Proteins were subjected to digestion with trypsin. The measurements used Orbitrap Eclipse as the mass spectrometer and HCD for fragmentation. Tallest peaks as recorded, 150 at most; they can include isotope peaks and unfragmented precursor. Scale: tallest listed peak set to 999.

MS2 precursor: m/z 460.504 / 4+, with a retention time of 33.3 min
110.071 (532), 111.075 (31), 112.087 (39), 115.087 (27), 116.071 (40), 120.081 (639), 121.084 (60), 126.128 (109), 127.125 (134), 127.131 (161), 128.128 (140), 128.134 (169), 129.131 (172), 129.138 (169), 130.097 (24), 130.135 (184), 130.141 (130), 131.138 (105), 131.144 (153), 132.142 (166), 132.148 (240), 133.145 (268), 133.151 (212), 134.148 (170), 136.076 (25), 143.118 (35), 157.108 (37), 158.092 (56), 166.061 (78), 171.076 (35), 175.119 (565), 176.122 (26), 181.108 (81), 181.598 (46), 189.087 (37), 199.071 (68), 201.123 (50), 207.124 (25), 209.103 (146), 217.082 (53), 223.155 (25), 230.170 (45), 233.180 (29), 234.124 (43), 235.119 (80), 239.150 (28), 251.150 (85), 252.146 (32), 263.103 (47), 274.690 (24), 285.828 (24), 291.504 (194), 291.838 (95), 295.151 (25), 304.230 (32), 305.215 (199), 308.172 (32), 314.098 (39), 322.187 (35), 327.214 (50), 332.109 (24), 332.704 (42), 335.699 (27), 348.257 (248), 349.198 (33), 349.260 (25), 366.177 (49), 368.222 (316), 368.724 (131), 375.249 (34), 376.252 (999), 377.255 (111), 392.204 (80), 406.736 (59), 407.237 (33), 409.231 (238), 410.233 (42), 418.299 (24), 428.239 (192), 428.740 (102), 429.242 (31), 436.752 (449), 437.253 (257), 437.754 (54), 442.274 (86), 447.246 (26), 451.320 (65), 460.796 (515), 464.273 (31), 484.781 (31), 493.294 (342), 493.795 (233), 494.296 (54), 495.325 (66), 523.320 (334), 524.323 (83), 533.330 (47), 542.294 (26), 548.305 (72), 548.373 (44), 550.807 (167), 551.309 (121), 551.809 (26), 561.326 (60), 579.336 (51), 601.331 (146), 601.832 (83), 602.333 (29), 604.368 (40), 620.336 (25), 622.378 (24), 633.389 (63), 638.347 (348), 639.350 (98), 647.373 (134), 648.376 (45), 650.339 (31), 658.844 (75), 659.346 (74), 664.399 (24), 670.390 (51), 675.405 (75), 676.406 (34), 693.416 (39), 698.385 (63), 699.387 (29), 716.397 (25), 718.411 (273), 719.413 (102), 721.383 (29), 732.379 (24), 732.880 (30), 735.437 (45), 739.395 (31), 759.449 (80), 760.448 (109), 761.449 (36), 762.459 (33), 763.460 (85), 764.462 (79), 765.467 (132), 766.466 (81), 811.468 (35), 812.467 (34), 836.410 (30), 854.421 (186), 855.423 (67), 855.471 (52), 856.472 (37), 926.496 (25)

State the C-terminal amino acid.
R, arginine.

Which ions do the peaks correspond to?
y1 +R at 175.12 | y3 +PH at 409.23 | y5 +VR at 664.40 | y5(2+) at 332.70 | y6 +A at 735.44 | y6(2+) at 368.22 | y7(2+) +H at 436.75 | y7(3+) at 291.50 | y8(2+) +I at 493.29 | y9(2+) +D at 550.81 | y10(2+) +T at 601.33 | y11(2+) +D at 658.84 | y12(2+) +F at 732.38 | b1 +[+304.2071]-A at 376.25 | b2 +F at 523.32 | b3 +D at 638.35 | b4 +T at 739.40 | b5 +D at 854.42 | y1-H2O at 157.11 | y1-NH3 at 158.09 | y2-NH3 at 295.15 | y3-NH3 at 392.20 | y4-NH3 at 548.31 | y5-NH3 at 647.37 | y6-NH3 at 718.41 | y7-NH3 at 855.47 | y7-NH3(2+) at 428.24 | y8-NH3(2+) at 484.78 | y9-NH3(2+) at 542.29 | b3-H2O at 620.34 | b4-H2O at 721.38 | b5-H2O at 836.41 | a1 at 348.26 | a2 at 495.33 | int(HA-CO) at 181.11 | int(DT-CO) at 189.09 | int(DT-H2O) at 199.07 | int(PH-CO) at 207.12 | int(HA) at 209.10 | int(DT) at 217.08 | int(IH-CO) at 223.16 | int(PH) at 235.12 | int(IH) at 251.15 | int(FD) at 263.10 | int(HAV) at 308.17 | int(DTD-H2O) at 314.10 | int(IHA) at 322.19 | int(AVR) at 327.21 | int(DTD) at 332.11 | int(DIH) at 366.18 | int(HAVR) at 464.27 | Imm-H at 110.07 | Imm-R-NH3 at 112.09 | Imm-F at 120.08 | intact tag at 305.22 | reporter ion at 126.13 | reporter ion at 127.13 | reporter ion at 127.13 | reporter ion at 128.13 | reporter ion at 128.13 | reporter ion at 129.13 | reporter ion at 129.14 | reporter ion at 130.14 | reporter ion at 130.14 | reporter ion at 131.14 | reporter ion at 131.14 | reporter ion at 132.14 | reporter ion at 132.15 | reporter ion at 133.15 | reporter ion at 133.15 | reporter ion at 134.15 | Imm-H M+1 at 111.08 | Imm-F M+1 at 121.08 | y1 M+1 at 176.12 | y7(3+) M+1 at 291.84 | a1 M+1 at 349.26 | y6(2+) M+1 at 368.72 | b1 M+1 at 377.26 | y3 M+1 at 410.23 | y7-NH3(2+) M+1 at 428.74 | y7-NH3(2+) M+2 at 429.24 | y7(2+) M+1 at 437.25 | y7(2+) M+2 at 437.75 | y8(2+) M+1 at 493.80 | y8(2+) M+2 at 494.30 | b2 M+1 at 524.32 | y9(2+) M+1 at 551.31 | y9(2+) M+2 at 551.81 | y10(2+) M+1 at 601.83 | y10(2+) M+2 at 602.33 | b3 M+1 at 639.35 | y5-NH3 M+1 at 648.38 | y11(2+) M+1 at 659.35 | y6-NH3 M+1 at 719.41 | y12(2+) M+1 at 732.88 | b5 M+1 at 855.42 | y7-NH3 M+1 at 856.47

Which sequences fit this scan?
1. [+304.2071]-AFDTDIHAVRPHR 99%